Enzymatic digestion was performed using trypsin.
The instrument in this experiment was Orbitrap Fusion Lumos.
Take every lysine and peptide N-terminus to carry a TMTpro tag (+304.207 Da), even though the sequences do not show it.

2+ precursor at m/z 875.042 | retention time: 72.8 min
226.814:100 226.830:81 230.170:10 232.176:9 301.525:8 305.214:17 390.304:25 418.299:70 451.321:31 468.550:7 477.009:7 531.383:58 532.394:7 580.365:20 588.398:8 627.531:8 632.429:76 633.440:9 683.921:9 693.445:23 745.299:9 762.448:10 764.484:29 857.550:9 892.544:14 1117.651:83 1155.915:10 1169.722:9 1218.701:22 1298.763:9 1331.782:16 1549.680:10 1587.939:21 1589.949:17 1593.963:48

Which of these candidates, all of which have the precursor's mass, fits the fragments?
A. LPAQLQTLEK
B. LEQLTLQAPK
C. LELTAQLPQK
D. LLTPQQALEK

Choice D (LLTPQQALEK).

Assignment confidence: confident, 99%
Labelled peaks: 451.32 (y1); 580.37 (y2); 693.45 (y3); 764.48 (y4); 892.54 (y5); 1117.65 (y7); 1218.70 (y8); 1331.78 (y9); 418.30 (b1); 531.38 (b2); 632.43 (b3); 857.55 (b5); 1169.72 (b8); 1298.76 (b9); 390.30 (a1); 305.21 (whole tag)